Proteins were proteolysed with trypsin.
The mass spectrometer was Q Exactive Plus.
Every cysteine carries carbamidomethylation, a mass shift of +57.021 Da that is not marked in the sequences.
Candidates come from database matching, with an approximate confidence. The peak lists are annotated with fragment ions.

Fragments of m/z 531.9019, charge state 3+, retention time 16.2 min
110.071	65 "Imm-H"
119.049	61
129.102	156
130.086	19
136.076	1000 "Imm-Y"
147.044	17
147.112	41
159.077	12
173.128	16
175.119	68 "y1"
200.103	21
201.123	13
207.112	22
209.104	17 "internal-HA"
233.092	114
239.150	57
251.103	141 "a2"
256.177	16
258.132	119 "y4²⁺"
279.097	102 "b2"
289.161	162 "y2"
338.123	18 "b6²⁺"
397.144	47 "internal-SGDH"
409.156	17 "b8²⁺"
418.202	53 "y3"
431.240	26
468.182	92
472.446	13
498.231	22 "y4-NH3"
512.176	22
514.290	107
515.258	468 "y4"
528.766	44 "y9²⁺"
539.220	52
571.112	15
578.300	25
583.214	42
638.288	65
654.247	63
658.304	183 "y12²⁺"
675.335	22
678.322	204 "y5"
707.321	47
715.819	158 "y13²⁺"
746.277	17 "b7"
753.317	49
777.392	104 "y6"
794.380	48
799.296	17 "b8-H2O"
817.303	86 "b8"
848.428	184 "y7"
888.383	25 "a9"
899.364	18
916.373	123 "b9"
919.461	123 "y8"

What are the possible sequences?
YDSGDHAAVYPENR - 0.99

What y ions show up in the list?
y1, y2, y3, y4, y5, y6, y7, y8, y9, y12 and y13.

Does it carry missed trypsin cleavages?
None were missed.

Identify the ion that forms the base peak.
m/z 136.076 is labelled Imm-Y, which refers to the immonium ion of tyrosine.